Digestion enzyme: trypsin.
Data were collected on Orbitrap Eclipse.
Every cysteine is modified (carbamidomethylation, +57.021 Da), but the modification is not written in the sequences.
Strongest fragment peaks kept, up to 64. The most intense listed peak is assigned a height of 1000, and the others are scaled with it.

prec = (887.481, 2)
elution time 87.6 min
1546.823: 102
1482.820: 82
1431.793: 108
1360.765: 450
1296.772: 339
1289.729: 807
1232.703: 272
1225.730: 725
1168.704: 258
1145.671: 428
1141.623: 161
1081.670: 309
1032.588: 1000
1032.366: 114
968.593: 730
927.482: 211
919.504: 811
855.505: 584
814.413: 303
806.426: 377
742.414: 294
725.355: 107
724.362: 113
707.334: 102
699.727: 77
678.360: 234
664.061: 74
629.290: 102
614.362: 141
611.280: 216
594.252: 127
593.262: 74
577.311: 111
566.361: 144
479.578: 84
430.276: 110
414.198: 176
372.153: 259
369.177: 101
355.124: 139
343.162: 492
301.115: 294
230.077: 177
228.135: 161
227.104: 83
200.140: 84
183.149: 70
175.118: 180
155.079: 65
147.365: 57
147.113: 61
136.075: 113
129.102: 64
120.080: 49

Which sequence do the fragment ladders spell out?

The precursor appears at m/z 887.481 with charge 2+; its neutral mass is 1772.947 Da.

Here is the y series, read from the C-terminus and starting from water plus a proton (19.018):
y1 175.118: +156.100 = R
y 430.276: +255.158 = a gap, perhaps R + V
y 577.311: +147.035 = M(+15.99)
y 678.360: +101.049 = T
y 806.426: +128.066 = Q
y 919.504: +113.078 = L/I
y 1032.588: +113.084 = L/I
y 1145.671: +113.083 = L/I
y 1232.703: +87.032 = S
y 1289.729: +57.026 = G
y 1360.765: +71.036 = A
y 1431.793: +71.028 = A
y 1546.823: +115.030 = D
Going from the last y ion to the whole peptide (MH+): 227.13 = a gap, perhaps A + R, or L/I + N, or Q + V

Starting from a proton (1.007), the b series reads from the N-terminus:
b2 228.135: +227.128 = a gap, perhaps A + R, or L/I + N, or Q + V
b3 343.162: +115.027 = D
b4 414.198: +71.036 = A
b 629.290: +215.092 = a gap, perhaps N + T, or Q + S

From these steps alone: (227.128 Da)DAAGSLLLQTM(ox)(255.158 Da)R. I and L are not distinguished.

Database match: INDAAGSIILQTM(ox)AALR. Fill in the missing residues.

The gap of 227.128 is IN, calculated 227.127.
The gap of 255.158 is AAL, calculated 255.158.
Whole peptide: calculated 1772.945 Da, measured 1772.947.

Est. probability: 99%
Fragment annotation: y1 (175.118); a2 (200.140); b2 (228.135); int ND (230.077); int NDA (301.115); b3 (343.162); int NDAA (372.153); b4 (414.198); y4 (430.276); y5 (577.311); b7-H2O (611.280); y6-CH4SO (614.362); b7 (629.290); y6 (678.360); b8-H2O (724.362); b8-NH3 (725.355); y7 (806.426); y8-CH4SO (855.505); y8 (919.504); y9-CH4SO (968.593); y9 (1032.588); y10-CH4SO (1081.670); y10 (1145.671); y11-CH4SO (1168.704); y12-CH4SO (1225.730); y11 (1232.703); y12 (1289.729); y13-CH4SO (1296.772); y13 (1360.765); y14 (1431.793); y15-CH4SO (1482.820); y15 (1546.823)